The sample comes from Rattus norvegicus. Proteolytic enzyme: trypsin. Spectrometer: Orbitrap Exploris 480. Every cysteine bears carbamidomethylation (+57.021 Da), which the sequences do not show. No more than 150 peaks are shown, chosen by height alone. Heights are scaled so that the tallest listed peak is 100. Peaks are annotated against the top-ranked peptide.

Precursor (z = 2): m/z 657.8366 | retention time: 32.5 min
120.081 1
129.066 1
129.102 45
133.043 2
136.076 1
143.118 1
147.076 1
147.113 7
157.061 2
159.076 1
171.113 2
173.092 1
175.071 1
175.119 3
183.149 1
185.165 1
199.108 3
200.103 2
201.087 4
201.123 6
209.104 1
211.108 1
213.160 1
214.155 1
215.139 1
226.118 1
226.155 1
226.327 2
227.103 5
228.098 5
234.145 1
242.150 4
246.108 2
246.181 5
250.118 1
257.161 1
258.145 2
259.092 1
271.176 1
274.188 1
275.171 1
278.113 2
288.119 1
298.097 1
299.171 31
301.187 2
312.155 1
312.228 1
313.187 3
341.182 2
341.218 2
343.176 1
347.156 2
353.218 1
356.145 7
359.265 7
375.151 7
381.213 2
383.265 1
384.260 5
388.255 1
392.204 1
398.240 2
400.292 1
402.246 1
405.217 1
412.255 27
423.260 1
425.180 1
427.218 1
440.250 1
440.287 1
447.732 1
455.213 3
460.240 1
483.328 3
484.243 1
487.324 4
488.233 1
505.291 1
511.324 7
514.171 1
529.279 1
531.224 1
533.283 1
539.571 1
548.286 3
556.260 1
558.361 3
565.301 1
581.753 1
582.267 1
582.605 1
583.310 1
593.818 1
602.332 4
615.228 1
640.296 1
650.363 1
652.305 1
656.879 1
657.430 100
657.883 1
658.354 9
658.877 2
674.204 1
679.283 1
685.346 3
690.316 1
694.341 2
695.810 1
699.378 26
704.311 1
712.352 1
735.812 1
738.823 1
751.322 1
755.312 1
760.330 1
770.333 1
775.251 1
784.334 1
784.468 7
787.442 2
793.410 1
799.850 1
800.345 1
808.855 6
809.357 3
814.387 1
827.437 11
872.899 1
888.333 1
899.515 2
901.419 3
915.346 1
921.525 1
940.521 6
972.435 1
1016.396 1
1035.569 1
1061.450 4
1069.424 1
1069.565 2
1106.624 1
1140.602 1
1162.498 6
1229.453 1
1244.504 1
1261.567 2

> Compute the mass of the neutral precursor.
1313.659 Da; that is (m/z − 1.00728) times 2.

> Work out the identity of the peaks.
175.119: y1 +R
274.188: y2 +V
402.246: y3 +Q
602.332: y5 +AE
699.378: y6 +P
827.437: y7 +Q
940.521: y8 +I
1069.565: y9 +E
1140.602: y10 +A
175.071: b2 +SS
246.108: b3 +A
375.151: b4 +E
488.233: b5 +I
257.161: y2-NH3
405.217: y7-H2O^2+
157.061: b2-H2O
228.098: b3-H2O
147.076: a2
347.156: a4
460.240: a5
288.119: internal SAE

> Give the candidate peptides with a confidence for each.
SSAEIQPAEQVR
Confidence: 0.99
Likely also present: EVKPEEVTCSEHCLQK [z=3] - y1 147.113, y2 275.171, y3 388.255, y4 548.286, b5 583.310, y5 685.346, b6 712.352, y6 814.387, y7 901.419, y8 1061.450, y9 1162.498, y10 1261.567